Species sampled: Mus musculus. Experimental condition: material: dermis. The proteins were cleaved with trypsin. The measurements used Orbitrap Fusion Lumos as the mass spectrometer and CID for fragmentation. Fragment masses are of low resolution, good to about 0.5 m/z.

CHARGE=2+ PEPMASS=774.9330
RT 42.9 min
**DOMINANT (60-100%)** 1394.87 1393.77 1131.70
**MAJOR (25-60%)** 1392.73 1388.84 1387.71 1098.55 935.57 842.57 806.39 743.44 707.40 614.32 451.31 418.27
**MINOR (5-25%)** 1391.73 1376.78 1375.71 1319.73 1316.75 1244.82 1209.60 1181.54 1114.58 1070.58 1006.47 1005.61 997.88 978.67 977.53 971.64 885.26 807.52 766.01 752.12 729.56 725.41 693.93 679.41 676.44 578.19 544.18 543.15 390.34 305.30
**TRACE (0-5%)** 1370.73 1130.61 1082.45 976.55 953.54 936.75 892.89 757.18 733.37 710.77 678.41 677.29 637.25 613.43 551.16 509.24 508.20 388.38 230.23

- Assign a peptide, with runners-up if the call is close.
  [TMTpro]-IC[Carbamidomethyl]EVEYK[TMTpro]
Match confidence: 99%

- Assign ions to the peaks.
  y1 (451.31); y2 (614.32); y3 (743.44); y4 (842.57); y5 (971.64); y6 (1131.70); b1 (418.27); b2 (578.19); b3 (707.40); b4 (806.39); b5 (935.57); b6 (1098.55); y3-18 (725.41); y5-18 (953.54); y6-17 (1114.58); a1 (390.34); a3 (679.41); a6 (1070.58); precursor-18(2+) (766.01); b4 iso1 (807.52); b5 iso1 (936.75)

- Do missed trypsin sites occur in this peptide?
  No missed cleavages.

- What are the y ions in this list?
  y1, y2, y3, y4, y5 and y6.

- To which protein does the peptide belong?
  Deoxynucleoside triphosphate triphosphohydrolase SAMHD1 (Samhd1, Q60710), residues 372 to 378.

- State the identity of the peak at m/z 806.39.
  Assignment for m/z 806.39: b4, i.e. the first 4 residues (ICEV), charge 1+.